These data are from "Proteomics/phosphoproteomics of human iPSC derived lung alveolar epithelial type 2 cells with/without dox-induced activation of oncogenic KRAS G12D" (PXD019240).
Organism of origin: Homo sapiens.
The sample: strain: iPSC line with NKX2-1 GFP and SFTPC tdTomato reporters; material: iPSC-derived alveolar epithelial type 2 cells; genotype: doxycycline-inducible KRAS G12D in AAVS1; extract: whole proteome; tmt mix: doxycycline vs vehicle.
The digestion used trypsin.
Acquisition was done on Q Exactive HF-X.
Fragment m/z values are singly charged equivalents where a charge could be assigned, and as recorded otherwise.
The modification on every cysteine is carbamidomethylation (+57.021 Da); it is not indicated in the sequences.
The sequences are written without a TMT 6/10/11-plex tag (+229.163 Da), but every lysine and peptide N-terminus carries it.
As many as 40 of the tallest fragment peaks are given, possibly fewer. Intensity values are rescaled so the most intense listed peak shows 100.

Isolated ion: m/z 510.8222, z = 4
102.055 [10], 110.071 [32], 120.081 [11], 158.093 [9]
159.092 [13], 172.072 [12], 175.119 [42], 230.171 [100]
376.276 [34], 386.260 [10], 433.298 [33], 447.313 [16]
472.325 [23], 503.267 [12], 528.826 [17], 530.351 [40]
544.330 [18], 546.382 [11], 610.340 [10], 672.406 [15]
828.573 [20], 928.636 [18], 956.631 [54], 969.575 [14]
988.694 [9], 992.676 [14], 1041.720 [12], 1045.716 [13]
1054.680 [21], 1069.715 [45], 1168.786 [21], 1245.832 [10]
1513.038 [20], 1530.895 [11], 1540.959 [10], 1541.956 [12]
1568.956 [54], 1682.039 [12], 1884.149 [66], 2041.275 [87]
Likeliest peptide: KLSQRPTVAELLAR - strong, 90%
Molecular formula: C85[13C]8H164N24[15N]2O24
Calculated mass: 2039.2621 Da
Precursor error: -1.2 ppm
Backbone bonds with an ion: 5 of 13
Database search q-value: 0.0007
Protein: Phosphatase and actin regulator 4 (PHACTR4, Q8IZ21)
Residues: 626-639
Neutral mass: 2039.260 Da
Assigned peaks: [(175.119, "y1"), (472.325, "y4"), (672.406, "y6"), (969.575, "y9"), (1568.956, "b10"), (1682.039, "b11"), (158.093, "y1-NH3"), (1054.680, "b5-NH3"), (1540.959, "a10"), (102.055, "imm E"), (230.171, "cleaved tag"), (1541.956, "a10 isotope")]